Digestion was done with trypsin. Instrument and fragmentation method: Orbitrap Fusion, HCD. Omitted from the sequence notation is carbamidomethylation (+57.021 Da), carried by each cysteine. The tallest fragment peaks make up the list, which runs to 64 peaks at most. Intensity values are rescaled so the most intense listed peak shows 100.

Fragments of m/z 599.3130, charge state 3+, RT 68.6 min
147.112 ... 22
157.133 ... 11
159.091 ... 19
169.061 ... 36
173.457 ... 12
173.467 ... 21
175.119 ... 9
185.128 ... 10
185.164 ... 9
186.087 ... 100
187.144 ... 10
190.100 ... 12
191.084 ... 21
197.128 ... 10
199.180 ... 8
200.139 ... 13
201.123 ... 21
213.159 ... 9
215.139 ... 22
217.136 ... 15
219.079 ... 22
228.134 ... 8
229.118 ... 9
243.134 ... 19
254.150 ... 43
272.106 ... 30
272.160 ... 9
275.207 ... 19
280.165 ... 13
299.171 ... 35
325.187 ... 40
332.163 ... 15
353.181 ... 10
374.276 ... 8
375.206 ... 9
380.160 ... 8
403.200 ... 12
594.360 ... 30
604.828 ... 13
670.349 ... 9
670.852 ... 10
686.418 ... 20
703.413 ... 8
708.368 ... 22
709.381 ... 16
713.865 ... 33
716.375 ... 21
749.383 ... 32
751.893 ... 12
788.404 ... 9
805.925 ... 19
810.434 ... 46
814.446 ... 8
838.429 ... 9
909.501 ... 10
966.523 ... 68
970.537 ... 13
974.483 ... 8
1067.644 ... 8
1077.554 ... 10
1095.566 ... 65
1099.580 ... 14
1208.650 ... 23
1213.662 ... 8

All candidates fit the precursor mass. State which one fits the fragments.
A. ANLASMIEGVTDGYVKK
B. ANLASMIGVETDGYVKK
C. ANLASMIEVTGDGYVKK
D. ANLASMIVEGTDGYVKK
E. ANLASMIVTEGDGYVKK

Option A, ANLASMIEGVTDGYVKK. Matched ions (b and y): 17 for A, 15 for B, 15 for C, 15 for D and 14 for E.

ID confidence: confident, 99%
Annotated peaks: 147.112 = y1 | 157.133 = internal-LA-CO | 169.061 = b2-NH3 | 185.128 = internal-LA | 186.087 = b2 | 191.084 = internal-SM-CO | 200.139 = internal-NL-CO | 201.123 = internal-VT | 215.139 = internal-IE-CO | 219.079 = internal-SM | 228.134 = internal-NL | 243.134 = internal-IE | 254.150 = internal-LAS-H2O | 272.160 = internal-LAS | 275.207 = y2 | 299.171 = b3 | 332.163 = internal-SMI | 353.181 = b4-NH3 | 374.276 = y3 | 403.200 = internal-LASM | 594.360 = y5 | 604.828 = y11(2+) | 670.349 = y12(2+) | 670.852 = y12(2+)+i | 709.381 = y6 | 713.865 = y13(2+) | 749.383 = y14(2+) | 805.925 = y15(2+) | 810.434 = y7 | 909.501 = y8 | 966.523 = y9 | 1077.554 = y10-H2O | 1095.566 = y10 | 1208.650 = y11